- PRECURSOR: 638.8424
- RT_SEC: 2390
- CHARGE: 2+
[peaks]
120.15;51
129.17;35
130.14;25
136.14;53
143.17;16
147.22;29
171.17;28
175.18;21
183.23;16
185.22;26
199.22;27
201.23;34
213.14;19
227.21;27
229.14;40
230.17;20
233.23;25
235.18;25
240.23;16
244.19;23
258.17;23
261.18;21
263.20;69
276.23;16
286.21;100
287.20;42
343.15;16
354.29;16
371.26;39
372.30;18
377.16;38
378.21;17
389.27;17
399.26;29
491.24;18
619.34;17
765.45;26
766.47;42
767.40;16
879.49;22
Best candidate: LGDLIFNDIEK (confident, 99%)
Chemical formula: C58H93N13O19 | Species: Apis mellifera | Neutral mass: 1275.670 Da
Assigned peaks: 120.15 imm F, 129.17 y1-H2O, 143.17 a2, 147.22 y1, 171.17 b2, 258.17 a3 or y2-H2O, 276.23 y2, 286.21 b3, 371.26 a4 or y3-H2O, 389.27 y3, 399.26 b4, 765.45 y6

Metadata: Sampled organism(s): Apis mellifera. Sample details: material: hemocytes; extract: cell-surface tryptic shaving peptides. The digesting enzyme was trypsin. Spectra were acquired by HCD fragmentation; the instrument was Orbitrap Exploris 240. Fragments were measured at unit resolution, so match them within 0.5 m/z.